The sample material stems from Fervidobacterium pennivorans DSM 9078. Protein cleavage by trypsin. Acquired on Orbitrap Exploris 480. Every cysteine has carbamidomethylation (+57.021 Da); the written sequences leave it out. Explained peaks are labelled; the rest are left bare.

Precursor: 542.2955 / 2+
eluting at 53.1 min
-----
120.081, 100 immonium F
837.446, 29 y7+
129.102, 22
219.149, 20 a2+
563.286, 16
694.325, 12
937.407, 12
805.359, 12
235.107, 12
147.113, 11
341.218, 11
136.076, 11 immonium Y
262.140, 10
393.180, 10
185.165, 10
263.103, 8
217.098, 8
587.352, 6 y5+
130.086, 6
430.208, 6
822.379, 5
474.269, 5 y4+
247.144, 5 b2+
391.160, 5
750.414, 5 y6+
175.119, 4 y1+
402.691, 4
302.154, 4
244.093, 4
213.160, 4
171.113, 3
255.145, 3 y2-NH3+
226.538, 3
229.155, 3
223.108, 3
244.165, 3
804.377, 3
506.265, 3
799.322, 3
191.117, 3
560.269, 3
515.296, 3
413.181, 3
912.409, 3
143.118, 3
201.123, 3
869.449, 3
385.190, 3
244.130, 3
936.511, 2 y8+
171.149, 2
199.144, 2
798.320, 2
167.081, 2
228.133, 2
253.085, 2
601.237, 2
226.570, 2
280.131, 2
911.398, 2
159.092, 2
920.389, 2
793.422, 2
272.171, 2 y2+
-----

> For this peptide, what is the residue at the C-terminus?
R (arginine).

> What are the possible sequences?
- FVSYLTTPR | 99%
Likely interfering peptide: FDQMGLMDK, charge 2, m/z 542.74; its peaks: 147.113 -> y1+, 262.140 -> y2+, 263.103 -> b2+, 391.160 -> b3+, 393.180 -> y3+, 506.265 -> y4+, 563.286 -> y5+, 694.325 -> y6+, 822.379 -> y7+, 937.407 -> y8+